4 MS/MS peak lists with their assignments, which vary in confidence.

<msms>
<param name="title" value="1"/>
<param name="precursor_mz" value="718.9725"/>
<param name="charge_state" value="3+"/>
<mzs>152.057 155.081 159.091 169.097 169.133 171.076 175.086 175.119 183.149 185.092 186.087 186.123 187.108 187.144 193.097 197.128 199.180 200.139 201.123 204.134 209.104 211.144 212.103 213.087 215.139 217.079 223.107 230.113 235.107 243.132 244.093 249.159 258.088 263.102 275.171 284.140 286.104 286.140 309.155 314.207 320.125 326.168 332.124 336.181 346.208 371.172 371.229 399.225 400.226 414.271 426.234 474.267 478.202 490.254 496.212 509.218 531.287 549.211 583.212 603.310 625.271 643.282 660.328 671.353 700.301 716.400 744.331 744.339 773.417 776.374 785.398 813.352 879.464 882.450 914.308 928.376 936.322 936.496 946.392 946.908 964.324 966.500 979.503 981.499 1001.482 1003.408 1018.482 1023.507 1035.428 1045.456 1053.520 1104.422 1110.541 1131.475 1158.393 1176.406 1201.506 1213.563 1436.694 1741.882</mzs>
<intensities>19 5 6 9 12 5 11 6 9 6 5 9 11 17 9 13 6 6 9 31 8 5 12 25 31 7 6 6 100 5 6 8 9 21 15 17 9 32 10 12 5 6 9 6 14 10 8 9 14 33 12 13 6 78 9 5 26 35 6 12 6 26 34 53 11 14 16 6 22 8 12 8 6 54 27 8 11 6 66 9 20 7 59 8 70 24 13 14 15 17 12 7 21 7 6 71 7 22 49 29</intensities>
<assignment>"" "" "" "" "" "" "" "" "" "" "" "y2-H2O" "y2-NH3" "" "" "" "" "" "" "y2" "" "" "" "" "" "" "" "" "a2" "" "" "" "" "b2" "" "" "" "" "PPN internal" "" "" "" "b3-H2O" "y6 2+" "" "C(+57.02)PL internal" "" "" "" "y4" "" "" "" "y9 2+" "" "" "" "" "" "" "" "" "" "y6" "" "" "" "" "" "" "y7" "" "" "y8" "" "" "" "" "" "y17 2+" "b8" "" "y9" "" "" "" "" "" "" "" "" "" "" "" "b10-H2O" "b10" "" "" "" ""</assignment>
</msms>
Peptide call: DFSEDQGYPDPPNPC(+57.02)PLGK, carrying a sodium ion in place of a proton (+21.982 Da) at an undetermined site, probability 0.40
Observed mass: 2153.896 Da

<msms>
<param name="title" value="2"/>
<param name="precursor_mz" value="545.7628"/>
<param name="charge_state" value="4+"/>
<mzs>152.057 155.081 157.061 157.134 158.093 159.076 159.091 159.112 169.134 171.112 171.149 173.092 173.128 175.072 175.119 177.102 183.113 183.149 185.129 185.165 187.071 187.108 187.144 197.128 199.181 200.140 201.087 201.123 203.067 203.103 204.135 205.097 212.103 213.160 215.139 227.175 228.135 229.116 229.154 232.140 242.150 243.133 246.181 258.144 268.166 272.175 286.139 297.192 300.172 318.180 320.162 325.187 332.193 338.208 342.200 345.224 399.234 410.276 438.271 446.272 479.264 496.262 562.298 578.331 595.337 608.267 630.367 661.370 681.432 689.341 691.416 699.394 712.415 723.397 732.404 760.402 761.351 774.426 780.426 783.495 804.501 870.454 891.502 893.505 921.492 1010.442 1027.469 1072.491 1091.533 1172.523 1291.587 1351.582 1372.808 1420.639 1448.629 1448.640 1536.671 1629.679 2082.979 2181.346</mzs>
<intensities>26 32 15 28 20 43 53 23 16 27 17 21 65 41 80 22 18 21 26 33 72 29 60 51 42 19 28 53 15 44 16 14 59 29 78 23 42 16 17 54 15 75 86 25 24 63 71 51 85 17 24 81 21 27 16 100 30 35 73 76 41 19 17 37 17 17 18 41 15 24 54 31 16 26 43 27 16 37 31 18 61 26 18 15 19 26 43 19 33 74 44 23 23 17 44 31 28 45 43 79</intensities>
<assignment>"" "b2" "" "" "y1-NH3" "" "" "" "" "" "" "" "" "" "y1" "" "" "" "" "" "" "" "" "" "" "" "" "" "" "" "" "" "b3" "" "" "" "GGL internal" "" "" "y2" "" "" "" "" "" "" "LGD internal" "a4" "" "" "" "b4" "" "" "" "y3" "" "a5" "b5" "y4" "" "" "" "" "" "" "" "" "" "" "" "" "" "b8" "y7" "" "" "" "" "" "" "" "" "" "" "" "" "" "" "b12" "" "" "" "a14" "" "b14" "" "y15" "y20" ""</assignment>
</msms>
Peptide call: PGGLLLGDEAPNFEANTTIGR and a calcium ion in place of two protons (+37.947 Da), position not fixed by the fragments, probability 0.90
Observed mass: 2179.022 Da

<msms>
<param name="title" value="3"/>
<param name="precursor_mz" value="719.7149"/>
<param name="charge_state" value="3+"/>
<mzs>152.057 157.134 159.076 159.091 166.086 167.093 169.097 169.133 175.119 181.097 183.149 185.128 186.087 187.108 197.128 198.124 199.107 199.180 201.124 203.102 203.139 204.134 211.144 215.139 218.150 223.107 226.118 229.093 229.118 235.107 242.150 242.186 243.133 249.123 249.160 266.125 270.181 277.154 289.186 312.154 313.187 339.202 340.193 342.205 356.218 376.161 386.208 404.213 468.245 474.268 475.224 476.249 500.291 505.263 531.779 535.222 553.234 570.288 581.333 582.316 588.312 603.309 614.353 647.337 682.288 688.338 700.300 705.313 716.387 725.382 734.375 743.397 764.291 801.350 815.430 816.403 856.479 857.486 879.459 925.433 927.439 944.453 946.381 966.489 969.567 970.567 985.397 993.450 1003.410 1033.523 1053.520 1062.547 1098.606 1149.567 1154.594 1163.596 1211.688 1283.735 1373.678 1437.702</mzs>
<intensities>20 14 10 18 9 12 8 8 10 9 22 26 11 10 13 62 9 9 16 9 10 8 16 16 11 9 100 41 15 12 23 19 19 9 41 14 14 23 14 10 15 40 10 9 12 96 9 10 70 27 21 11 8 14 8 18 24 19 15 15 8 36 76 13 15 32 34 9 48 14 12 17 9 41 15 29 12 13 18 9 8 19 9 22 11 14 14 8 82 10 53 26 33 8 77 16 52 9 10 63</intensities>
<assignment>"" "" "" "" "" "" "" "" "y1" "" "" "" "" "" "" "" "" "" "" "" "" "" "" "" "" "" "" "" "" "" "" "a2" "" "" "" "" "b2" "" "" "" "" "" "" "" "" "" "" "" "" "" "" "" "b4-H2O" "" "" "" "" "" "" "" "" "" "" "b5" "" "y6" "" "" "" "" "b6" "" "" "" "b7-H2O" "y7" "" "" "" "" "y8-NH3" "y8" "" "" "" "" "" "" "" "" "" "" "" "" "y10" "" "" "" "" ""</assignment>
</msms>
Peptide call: (+57.02)-LVTFESVAVPLQQGAEQQR, probability 0.35
Observed mass: 2156.123 Da

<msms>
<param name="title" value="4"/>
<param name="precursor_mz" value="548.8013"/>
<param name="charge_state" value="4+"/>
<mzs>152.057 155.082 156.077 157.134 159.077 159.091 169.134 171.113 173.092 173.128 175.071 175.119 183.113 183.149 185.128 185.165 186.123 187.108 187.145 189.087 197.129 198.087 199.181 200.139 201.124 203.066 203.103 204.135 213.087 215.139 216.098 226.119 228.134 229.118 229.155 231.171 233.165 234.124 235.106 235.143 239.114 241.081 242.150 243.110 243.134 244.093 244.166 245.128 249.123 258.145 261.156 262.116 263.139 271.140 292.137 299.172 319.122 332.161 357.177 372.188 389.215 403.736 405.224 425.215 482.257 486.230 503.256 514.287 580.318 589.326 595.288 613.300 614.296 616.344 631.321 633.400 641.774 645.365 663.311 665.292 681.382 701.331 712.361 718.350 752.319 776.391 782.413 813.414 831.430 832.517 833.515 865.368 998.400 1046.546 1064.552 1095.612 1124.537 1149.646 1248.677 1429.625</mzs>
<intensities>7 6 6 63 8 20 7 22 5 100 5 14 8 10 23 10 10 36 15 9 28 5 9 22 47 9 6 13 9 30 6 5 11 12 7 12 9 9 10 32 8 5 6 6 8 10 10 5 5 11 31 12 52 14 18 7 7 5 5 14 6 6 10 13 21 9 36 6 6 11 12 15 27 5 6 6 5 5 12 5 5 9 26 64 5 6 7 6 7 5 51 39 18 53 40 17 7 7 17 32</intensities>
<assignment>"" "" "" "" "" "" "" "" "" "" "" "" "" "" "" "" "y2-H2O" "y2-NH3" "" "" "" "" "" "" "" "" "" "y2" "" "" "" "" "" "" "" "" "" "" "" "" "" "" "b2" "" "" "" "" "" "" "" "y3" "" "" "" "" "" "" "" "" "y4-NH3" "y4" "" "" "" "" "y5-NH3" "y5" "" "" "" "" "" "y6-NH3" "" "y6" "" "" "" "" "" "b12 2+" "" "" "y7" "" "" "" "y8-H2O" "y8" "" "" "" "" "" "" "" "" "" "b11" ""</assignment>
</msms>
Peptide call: (+57.02)-ALPGHLKPFETLLSQNQGGK, probability 0.30; or ALPGH(+57.02)LKPFETLLSQNQGGK, probability 0.05
The peaks do not settle the modification site.
Observed mass: 2191.176 Da

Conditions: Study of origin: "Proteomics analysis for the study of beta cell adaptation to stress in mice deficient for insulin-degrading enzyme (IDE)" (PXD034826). The sample was obtained from Mus musculus. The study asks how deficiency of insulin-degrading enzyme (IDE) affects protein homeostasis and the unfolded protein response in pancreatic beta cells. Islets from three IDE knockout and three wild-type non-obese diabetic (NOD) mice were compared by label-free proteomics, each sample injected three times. Islets (~100 per mouse) lysed in RIPA, ethanol-precipitated, reduced/alkylated (TCEP/CAA), trypsin digested; nanoLC on 50 cm C18 column, 180 min gradient, Q Exactive Plus, top-10 data-dependent HCD, triplicate injections. Enzymatic digestion was performed using trypsin. Note that fragments of known charge are reported as if singly charged.